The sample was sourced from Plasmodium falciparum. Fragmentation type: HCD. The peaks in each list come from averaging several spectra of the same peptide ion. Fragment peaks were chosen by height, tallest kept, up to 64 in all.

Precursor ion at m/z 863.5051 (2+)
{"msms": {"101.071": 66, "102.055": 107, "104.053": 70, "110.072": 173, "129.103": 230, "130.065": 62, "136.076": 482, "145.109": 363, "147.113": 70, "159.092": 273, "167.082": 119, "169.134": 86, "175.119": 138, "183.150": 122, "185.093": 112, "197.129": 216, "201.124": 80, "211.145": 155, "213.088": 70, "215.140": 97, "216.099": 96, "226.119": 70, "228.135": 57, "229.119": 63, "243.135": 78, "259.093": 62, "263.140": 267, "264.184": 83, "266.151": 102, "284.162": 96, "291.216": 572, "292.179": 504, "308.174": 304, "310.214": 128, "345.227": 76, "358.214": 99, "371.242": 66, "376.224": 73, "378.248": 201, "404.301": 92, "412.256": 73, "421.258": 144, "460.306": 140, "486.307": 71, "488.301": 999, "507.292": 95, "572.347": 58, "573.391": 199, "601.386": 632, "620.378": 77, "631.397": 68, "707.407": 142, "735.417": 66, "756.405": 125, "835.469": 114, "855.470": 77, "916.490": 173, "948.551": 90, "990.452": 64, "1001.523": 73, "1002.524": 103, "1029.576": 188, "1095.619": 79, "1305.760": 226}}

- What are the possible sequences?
  (+144.10)-YLPLFIQSIESK(+144.10)
ID confidence: near certain
Also possible: none

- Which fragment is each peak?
  imm Q: 101.071
imm E: 102.055
imm Y: 136.076
tag ion: 145.109
y1: 291.216
b1: 308.174
internal PLF: 358.214
y2: 378.248
b2: 421.258
y3: 507.292
y4: 620.378
b4: 631.397
y5: 707.407
y6: 835.469
y7: 948.551
y8: 1095.619
y10: 1305.760